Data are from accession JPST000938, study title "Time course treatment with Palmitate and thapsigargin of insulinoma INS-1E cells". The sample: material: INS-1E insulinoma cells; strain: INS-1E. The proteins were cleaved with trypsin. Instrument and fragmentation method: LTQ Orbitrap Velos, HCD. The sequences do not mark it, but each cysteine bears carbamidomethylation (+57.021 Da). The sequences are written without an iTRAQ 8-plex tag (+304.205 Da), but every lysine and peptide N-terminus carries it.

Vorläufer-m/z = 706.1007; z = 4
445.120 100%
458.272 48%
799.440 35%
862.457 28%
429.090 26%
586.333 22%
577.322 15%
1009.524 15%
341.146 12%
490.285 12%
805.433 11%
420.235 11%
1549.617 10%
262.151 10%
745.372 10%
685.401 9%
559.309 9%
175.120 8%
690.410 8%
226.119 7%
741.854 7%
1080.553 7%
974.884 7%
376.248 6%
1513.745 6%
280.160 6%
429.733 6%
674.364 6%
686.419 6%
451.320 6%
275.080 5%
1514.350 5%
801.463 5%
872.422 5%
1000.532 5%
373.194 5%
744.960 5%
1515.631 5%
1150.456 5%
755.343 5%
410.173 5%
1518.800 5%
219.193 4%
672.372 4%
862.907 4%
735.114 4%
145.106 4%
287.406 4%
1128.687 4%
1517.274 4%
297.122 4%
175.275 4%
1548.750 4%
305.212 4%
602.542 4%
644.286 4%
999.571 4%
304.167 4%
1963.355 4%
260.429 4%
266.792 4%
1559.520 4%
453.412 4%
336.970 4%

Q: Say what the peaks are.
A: 175.120 -> y1, 226.119 -> internal PQ, 262.151 -> y2, 275.080 -> internal NC, 305.212 -> cleaved tag, 341.146 -> internal PQD, 376.248 -> b1, 458.272 -> y4, 490.285 -> b2, 559.309 -> b3-H2O, 577.322 -> b3, 586.333 -> y5, 685.401 -> y6, 690.410 -> b4, 741.854 -> y13-NH3²⁺, 799.440 -> y7, 805.433 -> b5, 862.457 -> b6, 862.907 -> y15-NH3²⁺, 999.571 -> y9, 1009.524 -> b7, 1080.553 -> b8

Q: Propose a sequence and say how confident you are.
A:
#1 ANSLDGFAQNCPQDSINVQPVSR: 99%

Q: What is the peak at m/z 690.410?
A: Ion: b4. m/z: 690.410. Corresponds to the first 4 residues (ANSL), charge 1+.